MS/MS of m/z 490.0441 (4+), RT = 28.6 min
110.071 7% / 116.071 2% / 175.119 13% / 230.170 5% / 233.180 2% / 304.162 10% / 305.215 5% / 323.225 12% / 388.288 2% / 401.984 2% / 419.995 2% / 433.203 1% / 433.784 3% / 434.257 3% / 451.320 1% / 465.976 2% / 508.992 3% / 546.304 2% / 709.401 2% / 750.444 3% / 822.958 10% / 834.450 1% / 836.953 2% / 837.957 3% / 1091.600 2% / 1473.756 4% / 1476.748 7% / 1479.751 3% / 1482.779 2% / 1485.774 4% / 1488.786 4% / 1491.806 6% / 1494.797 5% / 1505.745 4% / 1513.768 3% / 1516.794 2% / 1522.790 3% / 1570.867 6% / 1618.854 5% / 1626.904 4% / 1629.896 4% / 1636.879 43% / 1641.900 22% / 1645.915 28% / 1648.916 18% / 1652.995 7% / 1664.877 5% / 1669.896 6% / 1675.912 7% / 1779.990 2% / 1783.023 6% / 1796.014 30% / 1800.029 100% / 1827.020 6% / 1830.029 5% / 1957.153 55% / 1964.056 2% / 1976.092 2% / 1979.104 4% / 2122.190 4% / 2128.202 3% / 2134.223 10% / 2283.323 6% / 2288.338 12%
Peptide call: [TMTpro]-EK[TMTpro]PK[TMTpro]EEER
Conf.: 90%
Close rivals: none in contention
Theoretical neutral mass: 1956.1462 Da
Mass error: +0.6 ppm
Explained intensity: 18%
Cleavages seen: 6 of 7
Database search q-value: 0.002
Source protein: Arsenite-resistance protein 2 (Srrt, A0A8I6AM26)
Organism: Rattus norvegicus
Measured neutral mass: 1956.147 Da
Order not shown by the fragments: P3-K4
Peak assignments: 175.119 y1; 304.162 y2; 305.215 tag ion; 433.203 y3; 433.784 b2^2+; 434.257 b1; 465.976 b4^3+; 508.992 b5^3+; 546.304 y6^2+; 1091.600 y6; 1957.153 precursor

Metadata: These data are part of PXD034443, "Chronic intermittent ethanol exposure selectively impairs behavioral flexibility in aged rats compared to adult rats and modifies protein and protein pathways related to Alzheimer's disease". Taxon: Rattus norvegicus. Conditions of this sample: material: hippocampus; time: young adult (8 weeks old at start); tmt mix: ethanol gavage and water gavage rats; fraction: 1. Digestion enzyme: trypsin. The experiment used Q Exactive HF as its mass spectrometer.